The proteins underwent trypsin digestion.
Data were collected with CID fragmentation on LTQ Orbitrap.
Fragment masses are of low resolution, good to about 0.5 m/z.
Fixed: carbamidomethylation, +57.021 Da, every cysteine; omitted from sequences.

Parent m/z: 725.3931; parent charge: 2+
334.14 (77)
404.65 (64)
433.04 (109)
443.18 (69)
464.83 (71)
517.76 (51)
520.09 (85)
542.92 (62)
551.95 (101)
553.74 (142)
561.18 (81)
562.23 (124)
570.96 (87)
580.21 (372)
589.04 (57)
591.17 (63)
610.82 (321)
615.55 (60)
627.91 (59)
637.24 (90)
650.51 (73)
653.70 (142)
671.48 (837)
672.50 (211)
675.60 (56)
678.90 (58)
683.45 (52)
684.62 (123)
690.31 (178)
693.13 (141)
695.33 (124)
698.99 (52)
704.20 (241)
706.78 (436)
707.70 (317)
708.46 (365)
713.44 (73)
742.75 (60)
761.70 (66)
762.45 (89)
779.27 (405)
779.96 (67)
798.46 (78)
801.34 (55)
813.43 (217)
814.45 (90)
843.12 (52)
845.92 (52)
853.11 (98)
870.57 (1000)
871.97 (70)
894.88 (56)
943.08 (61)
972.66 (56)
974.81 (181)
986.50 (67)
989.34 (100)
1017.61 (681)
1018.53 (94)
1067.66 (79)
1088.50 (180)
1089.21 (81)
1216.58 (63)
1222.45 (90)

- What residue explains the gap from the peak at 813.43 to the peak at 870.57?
  Difference 57.14, in line with glycine (G) (residue mass 57.02).

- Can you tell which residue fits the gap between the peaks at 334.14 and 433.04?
  A gap of 98.90 fits valine (V), residue mass 99.07.

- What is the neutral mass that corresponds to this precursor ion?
  The m/z less the proton mass (1.00728), all multiplied by 2, is 1448.772 Da.

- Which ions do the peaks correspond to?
  b3 334.14 | b4 433.04 | y4-H2O 443.18 | b5-H2O 562.23 | b5 580.21 | b6 637.24 | y6 671.48 | y6 iso1 672.50 | b7-H2O 690.31 | b7 708.46 | b8 779.27 | y8 813.43 | y8 iso1 814.45 | y9 870.57 | b10 989.34 | y10 1017.61 | y10 iso1 1018.53 | b11 1088.50 | b12 1216.58

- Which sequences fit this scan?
  FADVFGAAPLVQSK, 99%

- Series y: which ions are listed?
  y6, y8, y9 and y10.

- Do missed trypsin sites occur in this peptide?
  There are none.